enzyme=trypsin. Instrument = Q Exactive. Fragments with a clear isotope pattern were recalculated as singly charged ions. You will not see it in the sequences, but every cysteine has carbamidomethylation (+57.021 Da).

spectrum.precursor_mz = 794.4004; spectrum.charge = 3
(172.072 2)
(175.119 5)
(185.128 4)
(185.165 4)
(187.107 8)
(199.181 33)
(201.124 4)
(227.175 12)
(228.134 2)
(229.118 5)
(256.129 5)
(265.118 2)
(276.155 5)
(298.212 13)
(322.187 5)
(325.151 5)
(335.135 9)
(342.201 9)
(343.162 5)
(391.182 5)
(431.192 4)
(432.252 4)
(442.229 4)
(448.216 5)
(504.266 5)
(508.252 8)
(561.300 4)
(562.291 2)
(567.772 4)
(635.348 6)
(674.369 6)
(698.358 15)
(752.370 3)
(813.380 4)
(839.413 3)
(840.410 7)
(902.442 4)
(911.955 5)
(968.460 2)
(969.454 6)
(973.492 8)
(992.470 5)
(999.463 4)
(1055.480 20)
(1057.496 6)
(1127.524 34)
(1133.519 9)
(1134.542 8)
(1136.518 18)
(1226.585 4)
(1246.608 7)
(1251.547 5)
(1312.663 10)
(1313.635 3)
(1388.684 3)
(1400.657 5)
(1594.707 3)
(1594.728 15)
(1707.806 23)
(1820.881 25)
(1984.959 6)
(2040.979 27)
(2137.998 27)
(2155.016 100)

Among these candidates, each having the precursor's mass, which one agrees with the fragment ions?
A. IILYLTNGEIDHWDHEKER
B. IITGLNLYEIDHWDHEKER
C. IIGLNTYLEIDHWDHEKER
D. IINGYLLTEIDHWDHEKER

Candidate D.

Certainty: 0.99
Peak annotations: int. NG = 172.07, y1 = 175.12, a2 = 199.18, int. ID-CO = 201.12, b2 = 227.18, int. IN = 228.13, int. ID = 229.12, int. NGY = 335.14, y3 = 432.25, int. INGY = 448.22, b5 = 561.30, y5 = 698.36, y6 = 813.38, b15-NH3++ = 902.44, y15++ = 992.47, y7 = 999.46, y18++ = 1134.54, y8 = 1136.52, y9 = 1251.55, y12 = 1594.73, y13 = 1707.81, b15 = 1820.88, y16 = 2040.98, y17-NH3 = 2138.00, y17 = 2155.02